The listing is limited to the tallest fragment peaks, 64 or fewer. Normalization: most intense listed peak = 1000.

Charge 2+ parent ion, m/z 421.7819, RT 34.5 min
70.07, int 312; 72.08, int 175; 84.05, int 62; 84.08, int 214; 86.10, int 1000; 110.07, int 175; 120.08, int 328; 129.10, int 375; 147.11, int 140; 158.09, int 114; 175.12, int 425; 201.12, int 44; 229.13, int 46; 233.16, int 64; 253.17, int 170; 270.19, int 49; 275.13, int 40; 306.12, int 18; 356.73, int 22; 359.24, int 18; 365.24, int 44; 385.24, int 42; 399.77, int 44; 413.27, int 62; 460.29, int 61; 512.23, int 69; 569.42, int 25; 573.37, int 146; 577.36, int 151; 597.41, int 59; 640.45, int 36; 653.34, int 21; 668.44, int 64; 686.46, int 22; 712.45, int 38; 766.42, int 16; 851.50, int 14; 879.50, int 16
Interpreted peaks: {"86.10": "Imm-L/I", "175.12": "y1", "253.17": "b2-17", "573.37": "y5", "158.09": "y1-17", "668.44": "b6", "413.27": "prec-17^2", "460.29": "y4", "597.41": "b5", "270.19": "b2", "229.13": "y2-17", "365.24": "y6^2", "712.45": "y6-17", "640.45": "a6", "569.42": "a5", "356.73": "y6-17^2", "359.24": "y3"}
Likeliest peptide: IRLTLAR
How sure: firm, 99%
Chemical formula: C37H71N13O9; Calculated monoisotopic mass: 841.5498 Da; Error: -0.6 ppm; Matched intensity: 50%; Bonds covered: 6 of 6; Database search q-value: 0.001; Protein: Nuclear pore complex protein Nup160 (Nup160, Q9Z0W3); Location: 1158-1164; Measured neutral mass: 841.549 Da

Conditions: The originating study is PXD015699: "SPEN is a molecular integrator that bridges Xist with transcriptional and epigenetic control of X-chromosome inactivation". Species of origin: Mus musculus. Sample conditions: material: nuclear extract; extract: GFP-trap immunoprecipitate. Peptides were produced with trypsin as the protease. The mass spectrometer used was Q Exactive HF-X, with HCD as the fragmentation method.